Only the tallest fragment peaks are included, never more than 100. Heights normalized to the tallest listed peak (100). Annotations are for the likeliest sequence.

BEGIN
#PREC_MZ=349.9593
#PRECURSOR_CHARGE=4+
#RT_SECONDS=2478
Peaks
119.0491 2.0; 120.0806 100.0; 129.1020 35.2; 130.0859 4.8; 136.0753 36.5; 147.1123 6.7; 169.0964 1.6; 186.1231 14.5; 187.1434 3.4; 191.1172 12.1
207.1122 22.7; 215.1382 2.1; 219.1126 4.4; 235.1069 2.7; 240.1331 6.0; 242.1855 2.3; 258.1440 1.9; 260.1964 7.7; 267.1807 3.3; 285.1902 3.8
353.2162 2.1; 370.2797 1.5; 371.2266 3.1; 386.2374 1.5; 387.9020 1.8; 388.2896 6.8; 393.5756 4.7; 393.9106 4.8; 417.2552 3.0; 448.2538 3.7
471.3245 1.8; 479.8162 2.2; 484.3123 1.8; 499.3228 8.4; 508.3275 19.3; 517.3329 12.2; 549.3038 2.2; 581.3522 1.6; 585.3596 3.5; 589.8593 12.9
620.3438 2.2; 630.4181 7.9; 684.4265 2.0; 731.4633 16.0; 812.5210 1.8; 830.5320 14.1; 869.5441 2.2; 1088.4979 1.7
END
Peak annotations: 147.1123 is y1 | 260.1964 is y2 | 388.2896 is y3 | 517.3329 is y4 | 630.4181 is y5 | 731.4633 is y6 | 830.5320 is y7 | 479.8162 is y8^2 | 508.3275 is y9^2 | 589.8593 is y10^2 | 393.5756 is y10^3 | 417.2552 is y11^3 | 219.1126 is b2 | 129.1020 is y1-H2O | 130.0859 is y1-NH3 | 242.1855 is y2-H2O | 370.2797 is y3-H2O | 499.3228 is y4-H2O | 812.5210 is y7-H2O | 191.1172 is a2 | 186.1231 is int(GK) | 187.1434 is int(TL-CO) | 207.1122 is int(AY-CO) | 215.1382 is int(TL) | 235.1069 is int(AY) | 240.1331 is int(EK-H2O) | 258.1440 is int(EK) | 285.1902 is int(GKV) | 353.2162 is int(LEK-H2O) | 371.2266 is int(LEK) | 386.2374 is int(GKVT) | 448.2538 is int(YGKV) | 484.3123 is int(LEKL) | 120.0806 is immonium F | 136.0753 is immonium Y | 393.9106 is y10^3 isotope
Suggested sequence: FAYGKVTLEKLK - confident, 99%
PTMs: none | Theoretical neutral mass: 1395.8126 Da | Precursor error: -3.2 ppm | Share of listed intensity explained: 94% | Cleavages seen: 11 of 11 | From protein: Beta-galactosidase (GLB1, P16278) | Neutral mass: 1395.808 Da

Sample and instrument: Organism of origin: Homo sapiens. For digestion, trypsin was used. Which fragmentation method? HCD.